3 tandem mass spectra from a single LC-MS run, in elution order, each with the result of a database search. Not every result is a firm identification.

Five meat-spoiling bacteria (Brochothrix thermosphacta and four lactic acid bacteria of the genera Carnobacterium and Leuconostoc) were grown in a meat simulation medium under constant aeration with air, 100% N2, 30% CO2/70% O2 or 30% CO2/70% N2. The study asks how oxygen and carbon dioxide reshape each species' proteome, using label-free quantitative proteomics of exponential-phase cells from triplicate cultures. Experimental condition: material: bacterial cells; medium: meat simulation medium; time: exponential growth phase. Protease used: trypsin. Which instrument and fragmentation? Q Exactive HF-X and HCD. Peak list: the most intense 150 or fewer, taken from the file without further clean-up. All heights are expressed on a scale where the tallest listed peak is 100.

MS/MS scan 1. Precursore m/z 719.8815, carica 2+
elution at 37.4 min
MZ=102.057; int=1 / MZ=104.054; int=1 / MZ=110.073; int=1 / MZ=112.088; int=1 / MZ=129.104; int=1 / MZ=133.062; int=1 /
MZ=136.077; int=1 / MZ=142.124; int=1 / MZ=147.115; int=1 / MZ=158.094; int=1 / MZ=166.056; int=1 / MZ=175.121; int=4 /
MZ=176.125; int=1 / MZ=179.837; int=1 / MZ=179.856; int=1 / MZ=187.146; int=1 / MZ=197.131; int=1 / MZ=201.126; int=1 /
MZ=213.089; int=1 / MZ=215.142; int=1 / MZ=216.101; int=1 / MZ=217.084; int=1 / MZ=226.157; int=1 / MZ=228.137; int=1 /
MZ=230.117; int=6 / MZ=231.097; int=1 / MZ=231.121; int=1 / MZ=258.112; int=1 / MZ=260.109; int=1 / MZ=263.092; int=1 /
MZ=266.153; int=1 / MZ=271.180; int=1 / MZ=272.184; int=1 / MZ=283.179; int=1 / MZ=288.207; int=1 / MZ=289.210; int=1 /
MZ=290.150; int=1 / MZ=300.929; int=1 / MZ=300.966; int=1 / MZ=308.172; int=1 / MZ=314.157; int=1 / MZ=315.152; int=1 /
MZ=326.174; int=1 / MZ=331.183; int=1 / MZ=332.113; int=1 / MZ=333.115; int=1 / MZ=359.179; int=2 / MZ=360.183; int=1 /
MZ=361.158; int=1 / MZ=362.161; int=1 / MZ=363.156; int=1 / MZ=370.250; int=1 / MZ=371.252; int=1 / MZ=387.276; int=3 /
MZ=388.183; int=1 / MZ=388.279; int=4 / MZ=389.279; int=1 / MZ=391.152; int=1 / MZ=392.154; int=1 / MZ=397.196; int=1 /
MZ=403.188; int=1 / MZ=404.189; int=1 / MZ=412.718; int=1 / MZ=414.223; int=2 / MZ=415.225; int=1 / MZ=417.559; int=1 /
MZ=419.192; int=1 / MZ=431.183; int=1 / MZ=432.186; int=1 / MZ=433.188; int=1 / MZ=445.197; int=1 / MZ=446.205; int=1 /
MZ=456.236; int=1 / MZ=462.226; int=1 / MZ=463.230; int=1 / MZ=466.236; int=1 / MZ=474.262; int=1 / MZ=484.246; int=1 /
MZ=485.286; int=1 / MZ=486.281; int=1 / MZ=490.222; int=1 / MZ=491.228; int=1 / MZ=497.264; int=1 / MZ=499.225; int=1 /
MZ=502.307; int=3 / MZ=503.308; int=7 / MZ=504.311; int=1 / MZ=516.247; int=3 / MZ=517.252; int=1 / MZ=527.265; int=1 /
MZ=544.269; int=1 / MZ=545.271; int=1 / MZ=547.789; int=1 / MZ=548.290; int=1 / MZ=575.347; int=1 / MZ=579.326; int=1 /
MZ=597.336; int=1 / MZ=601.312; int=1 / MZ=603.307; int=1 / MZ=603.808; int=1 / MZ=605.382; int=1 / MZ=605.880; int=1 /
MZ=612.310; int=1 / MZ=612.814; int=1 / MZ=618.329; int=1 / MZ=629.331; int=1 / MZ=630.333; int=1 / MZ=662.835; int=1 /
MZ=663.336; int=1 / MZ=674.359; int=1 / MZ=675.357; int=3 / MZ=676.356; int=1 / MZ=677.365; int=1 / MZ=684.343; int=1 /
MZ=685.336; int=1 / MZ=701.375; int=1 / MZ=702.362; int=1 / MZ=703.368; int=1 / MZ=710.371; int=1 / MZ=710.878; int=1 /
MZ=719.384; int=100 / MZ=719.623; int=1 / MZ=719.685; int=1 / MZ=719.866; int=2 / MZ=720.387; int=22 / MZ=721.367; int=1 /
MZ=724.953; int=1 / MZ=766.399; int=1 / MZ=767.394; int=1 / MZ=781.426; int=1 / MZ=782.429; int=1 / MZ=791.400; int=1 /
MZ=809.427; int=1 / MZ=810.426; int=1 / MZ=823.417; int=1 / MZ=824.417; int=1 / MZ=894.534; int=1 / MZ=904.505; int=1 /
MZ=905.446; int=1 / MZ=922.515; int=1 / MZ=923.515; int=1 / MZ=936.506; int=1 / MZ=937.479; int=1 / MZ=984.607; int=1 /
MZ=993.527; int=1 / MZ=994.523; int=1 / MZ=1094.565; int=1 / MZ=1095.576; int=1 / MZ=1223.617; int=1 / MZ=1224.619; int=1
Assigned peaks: 719.384 (parent++); 175.121 (y1); 516.247 (y4); 823.417 (y7); 176.125 (y1 M+1); 517.252 (y4 M+1); 290.150 (y2); 809.427 (b8); 662.835 (y12++); 922.515 (b9); 629.331 (y5); 547.789 (y10++); 993.527 (y9); 215.142 (b2); 228.137 (internal GLG); 663.336 (y12++ M+1); 766.399 (y6); 197.131 (b2-H2O); 187.146 (a2); 824.417 (y7 M+1); 612.310 (y11++); 1094.565 (y10); 1223.617 (y11); 810.426 (b8 M+1); 612.814 (y11++ M+1); 548.290 (y10++ M+1); 326.174 (b3-H2O); 936.506 (y8); 994.523 (y9 M+1); 710.371 (parent-H2O++); 923.515 (b9 M+1); 781.426 (a8); 1095.576 (y10 M+1); 603.307 (y11-H2O++); 158.094 (y1-NH3); 710.878 (parent-H2O++ M+1); 630.333 (y5 M+1); 782.429 (a8 M+1); 1224.619 (y11 M+1); 484.246 (b5-H2O); 603.808 (y11-H2O++ M+1); 497.264 (y9++); 110.073 (Imm-H); 102.057 (Imm-E); 499.225 (y4-NH3); 904.505 (b9-H2O); 419.192 (y3); 112.088 (Imm-R-NH3); 597.336 (b6-H2O)
Ranked matches:
1. ITETGLGHIPEDR at M+1 (prob. 99%)
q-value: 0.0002

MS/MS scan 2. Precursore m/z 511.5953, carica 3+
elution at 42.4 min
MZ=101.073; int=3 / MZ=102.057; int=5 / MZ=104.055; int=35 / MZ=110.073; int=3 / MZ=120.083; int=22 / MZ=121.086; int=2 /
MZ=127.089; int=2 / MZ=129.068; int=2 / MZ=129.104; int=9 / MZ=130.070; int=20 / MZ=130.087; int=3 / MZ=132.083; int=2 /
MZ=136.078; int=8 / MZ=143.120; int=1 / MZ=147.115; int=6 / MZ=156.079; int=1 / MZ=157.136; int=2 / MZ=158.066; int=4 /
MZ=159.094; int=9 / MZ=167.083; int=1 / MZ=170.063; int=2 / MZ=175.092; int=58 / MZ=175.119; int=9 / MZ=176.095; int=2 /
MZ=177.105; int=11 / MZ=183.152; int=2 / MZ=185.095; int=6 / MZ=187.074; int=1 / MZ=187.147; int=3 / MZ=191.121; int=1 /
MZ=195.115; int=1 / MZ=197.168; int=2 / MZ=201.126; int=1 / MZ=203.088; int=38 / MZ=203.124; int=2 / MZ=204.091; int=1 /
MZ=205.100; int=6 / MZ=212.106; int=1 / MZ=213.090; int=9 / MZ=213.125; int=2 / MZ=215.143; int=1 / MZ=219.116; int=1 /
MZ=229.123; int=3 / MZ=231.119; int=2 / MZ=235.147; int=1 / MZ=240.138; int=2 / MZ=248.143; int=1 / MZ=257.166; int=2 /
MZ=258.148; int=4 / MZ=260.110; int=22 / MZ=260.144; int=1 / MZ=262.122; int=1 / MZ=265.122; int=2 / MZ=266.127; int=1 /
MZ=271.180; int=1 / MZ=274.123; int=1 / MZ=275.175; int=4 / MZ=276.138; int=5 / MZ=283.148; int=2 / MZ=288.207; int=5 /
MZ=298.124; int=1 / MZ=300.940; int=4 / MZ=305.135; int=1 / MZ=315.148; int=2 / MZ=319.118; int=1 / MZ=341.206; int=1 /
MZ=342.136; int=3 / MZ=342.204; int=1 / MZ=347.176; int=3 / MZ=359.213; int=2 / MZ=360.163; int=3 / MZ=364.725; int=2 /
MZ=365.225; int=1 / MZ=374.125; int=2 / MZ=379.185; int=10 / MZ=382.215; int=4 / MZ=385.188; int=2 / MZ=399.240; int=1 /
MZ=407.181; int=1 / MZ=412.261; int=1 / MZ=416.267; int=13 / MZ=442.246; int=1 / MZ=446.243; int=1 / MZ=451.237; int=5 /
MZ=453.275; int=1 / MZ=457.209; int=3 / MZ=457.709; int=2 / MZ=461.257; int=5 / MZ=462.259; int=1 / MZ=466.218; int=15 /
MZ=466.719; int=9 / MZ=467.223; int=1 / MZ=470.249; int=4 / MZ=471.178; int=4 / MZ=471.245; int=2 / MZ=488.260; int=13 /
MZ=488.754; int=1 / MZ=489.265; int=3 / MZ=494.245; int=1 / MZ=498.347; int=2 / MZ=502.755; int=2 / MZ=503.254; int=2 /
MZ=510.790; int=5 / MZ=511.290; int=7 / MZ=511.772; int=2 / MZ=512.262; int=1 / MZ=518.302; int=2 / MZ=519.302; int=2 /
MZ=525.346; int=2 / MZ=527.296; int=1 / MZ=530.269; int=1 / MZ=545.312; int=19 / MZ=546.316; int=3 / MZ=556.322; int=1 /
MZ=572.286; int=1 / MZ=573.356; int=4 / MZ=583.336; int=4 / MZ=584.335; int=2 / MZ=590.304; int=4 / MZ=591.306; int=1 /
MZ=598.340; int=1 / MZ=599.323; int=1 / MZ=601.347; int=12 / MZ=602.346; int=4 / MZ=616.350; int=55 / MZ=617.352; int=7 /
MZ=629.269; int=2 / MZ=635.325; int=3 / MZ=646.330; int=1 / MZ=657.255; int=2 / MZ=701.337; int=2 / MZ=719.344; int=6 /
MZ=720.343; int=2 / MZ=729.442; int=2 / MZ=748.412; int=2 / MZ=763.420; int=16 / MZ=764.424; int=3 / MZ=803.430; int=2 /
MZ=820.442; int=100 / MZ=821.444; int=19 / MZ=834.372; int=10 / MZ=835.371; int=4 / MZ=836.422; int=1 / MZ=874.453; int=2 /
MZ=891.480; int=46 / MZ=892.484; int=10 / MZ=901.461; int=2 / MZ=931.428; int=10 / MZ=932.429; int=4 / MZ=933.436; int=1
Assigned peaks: 104.055 (Imm-M); 466.218 (y7++); 488.260 (b4); 601.347 (b5); 834.372 (y6); 931.428 (y7); 129.104 (y1-H2O); 159.094 (Imm-W); 466.719 (y7++ M+1); 147.115 (y1); 719.344 (y5); 102.057 (Imm-E); 461.257 (y3); 470.249 (b4-H2O); 932.429 (y7 M+1); 258.148 (y2-NH3); 835.371 (y6 M+1); 602.346 (b5 M+1); 590.304 (y4); 275.175 (y2); 583.336 (b5-H2O); 130.087 (y1-NH3); 101.073 (Imm-Q); 489.265 (b4 M+1); 457.209 (y7-H2O++); 359.213 (b3); 720.343 (y5 M+1); 257.166 (y2-H2O); 457.709 (y7-H2O++ M+1); 701.337 (y5-H2O); 584.335 (b5-H2O M+1); 260.144 (b2); 572.286 (y4-H2O); 467.223 (y7++ M+2); 462.259 (y3 M+1); 341.206 (b3-H2O); 591.306 (y4 M+1); 933.436 (y7 M+2)
Ranked matches:
1. KMVEIPDEEWQK at M+1 (prob. 99%)
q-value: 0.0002
Protein's organism: Carnobacterium maltaromaticum

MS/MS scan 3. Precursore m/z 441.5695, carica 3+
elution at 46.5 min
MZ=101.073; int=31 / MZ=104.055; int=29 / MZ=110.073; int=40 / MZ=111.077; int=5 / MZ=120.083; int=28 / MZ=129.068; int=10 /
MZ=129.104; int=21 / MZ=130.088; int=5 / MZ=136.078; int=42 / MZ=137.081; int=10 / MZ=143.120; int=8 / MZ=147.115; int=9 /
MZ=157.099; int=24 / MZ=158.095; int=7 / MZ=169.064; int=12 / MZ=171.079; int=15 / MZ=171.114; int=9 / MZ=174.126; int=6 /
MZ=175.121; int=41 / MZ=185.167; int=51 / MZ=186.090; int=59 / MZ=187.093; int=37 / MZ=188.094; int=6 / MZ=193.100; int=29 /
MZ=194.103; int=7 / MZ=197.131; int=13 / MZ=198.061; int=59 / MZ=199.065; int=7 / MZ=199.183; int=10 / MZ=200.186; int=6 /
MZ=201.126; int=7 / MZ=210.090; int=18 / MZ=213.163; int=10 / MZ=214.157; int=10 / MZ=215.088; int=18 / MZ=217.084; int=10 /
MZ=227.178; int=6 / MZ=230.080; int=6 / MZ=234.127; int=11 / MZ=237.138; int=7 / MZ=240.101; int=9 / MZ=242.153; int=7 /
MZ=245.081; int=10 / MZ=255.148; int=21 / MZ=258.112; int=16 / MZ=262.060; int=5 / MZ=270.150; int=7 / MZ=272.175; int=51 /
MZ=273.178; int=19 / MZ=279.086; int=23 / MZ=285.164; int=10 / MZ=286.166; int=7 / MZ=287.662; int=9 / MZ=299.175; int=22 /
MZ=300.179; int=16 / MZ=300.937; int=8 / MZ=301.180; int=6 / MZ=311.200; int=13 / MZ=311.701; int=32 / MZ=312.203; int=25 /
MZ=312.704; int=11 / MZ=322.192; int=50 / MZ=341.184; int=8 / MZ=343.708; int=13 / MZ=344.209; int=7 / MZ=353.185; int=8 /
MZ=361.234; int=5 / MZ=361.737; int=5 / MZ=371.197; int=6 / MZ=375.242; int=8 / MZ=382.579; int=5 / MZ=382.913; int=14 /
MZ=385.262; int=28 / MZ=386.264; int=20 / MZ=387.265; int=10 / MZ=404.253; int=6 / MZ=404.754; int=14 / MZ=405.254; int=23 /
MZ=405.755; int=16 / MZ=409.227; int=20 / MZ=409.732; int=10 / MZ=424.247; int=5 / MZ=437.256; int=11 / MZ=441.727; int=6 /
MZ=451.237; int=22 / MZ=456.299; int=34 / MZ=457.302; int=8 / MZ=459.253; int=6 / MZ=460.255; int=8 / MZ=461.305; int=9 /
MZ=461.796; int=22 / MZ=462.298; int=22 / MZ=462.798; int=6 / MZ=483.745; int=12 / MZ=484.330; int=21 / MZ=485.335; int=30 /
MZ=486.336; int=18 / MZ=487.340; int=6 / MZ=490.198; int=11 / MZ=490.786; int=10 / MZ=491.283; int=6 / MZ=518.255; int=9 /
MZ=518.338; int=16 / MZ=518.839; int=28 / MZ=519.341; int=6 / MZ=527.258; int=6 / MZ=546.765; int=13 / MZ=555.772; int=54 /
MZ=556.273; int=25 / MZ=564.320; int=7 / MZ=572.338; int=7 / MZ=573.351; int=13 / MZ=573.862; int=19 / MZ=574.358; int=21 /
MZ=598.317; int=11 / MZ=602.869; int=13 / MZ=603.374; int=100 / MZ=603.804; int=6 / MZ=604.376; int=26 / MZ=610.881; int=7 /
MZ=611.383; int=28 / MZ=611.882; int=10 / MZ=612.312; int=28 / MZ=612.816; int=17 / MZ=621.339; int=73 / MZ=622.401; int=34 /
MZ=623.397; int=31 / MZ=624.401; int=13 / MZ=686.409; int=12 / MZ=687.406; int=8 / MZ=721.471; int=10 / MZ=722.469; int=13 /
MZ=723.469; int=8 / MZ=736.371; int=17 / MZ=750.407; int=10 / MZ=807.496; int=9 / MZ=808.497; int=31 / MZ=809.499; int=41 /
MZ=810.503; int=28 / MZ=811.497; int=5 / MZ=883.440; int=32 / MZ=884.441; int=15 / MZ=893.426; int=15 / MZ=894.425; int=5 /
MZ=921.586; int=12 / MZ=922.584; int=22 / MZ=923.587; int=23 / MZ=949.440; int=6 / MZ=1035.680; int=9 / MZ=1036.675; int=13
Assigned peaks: 621.339 (y5); 555.772 (y10++); 185.167 (a2); 322.192 (y2); 175.121 (y1); 104.055 (Imm-M); 120.083 (Imm-F); 612.312 (y11++); 556.273 (y10++ M+1); 451.237 (y3); 736.371 (y6); 612.816 (y11++ M+1); 546.765 (y10-H2O++); 483.745 (y8++); 213.163 (b2); 518.255 (y9-H2O++); 158.095 (y1-NH3); 564.320 (y4); 603.804 (y11-NH3++); 527.258 (y9++)
Ranked matches:
1. VLGSMVDGIEFR (prob. 75%)
2. none of these (prob. 25%)